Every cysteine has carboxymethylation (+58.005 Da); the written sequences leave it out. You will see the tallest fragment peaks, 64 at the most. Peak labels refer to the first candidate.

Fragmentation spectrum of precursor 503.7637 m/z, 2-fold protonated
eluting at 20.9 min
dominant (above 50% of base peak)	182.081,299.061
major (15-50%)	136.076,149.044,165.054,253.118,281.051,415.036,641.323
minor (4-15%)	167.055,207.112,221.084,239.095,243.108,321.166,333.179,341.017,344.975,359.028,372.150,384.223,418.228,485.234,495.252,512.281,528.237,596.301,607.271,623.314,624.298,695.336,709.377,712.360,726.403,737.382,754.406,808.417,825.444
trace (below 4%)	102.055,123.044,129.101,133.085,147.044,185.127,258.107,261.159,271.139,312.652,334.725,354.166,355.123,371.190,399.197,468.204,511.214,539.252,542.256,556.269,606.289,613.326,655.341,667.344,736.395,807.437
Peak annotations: 182.081 y1 +Y | 253.118 y2 +A | 384.223 b4 | 512.281 b5 +Q | 641.323 b6 +E | 754.406 b7 +L | 825.444 b8 +A | 624.298 b6-NH3 | 736.395 b7-H2O | 737.382 b7-NH3 | 807.437 b8-H2O | 808.417 b8-NH3 | 613.326 a6 | 185.127 int LA | 243.108 int NQ | 258.107 int QE | 271.139 int GVN | 371.190 int QEL | 372.150 int NQE | 399.197 int GVNQ | 485.234 int NQEL | 102.055 imm. E | 136.076 imm. Y
Candidates, best first:
#1 IGVNQELAY [very strong]
Modified residues: none | Chemical formula: C45H71N11O15 | Precursor error: -0.3 ppm | Explained intensity: 48% | Cleavages seen: 5 of 8 | Specificity: one end was not made by the enzyme | Stretches of unproven order: I1-N4

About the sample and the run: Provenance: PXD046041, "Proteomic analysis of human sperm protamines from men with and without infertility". The origin of the sample is Homo sapiens. Recorded for this sample: material: sperm; extract: acid-extracted protamines, gel bands of protamine 1 and 2. Enzyme: chymotrypsin. The experiment used Orbitrap Fusion Lumos as its mass spectrometer.